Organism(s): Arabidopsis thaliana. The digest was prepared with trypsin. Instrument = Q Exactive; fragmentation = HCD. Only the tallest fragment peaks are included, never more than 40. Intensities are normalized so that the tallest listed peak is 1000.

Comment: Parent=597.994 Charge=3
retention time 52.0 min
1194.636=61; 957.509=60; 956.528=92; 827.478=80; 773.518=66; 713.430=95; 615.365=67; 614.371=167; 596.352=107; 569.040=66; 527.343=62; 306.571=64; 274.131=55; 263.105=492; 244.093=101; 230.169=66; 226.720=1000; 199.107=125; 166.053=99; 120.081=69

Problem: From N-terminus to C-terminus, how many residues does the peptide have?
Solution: A total of 14 residues.

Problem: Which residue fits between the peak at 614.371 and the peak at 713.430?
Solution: That is a gap of 99.059, so it matches valine (V) (residue mass 99.068).

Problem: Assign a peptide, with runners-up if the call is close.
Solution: [+229.1629]-SPLSVNEIIYALPM[+15.9949], 99%

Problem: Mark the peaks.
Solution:
166.053,y1 +M[+15.9949]
263.105,y2 +P
527.343,b3 +[+229.1629]-SPL
614.371,b4 +S
713.430,b5 +V
827.478,b6 +N
956.528,b7 +E
199.107,y2-CH4SO
596.352,b4-H2O
230.169,intact tag
615.365,b4 M+1

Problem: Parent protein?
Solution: Leucine--tRNA ligase, cytoplasmic (At1g09620, F4I116), residues 368 to 381 (not unique: other genes encoding it, 6).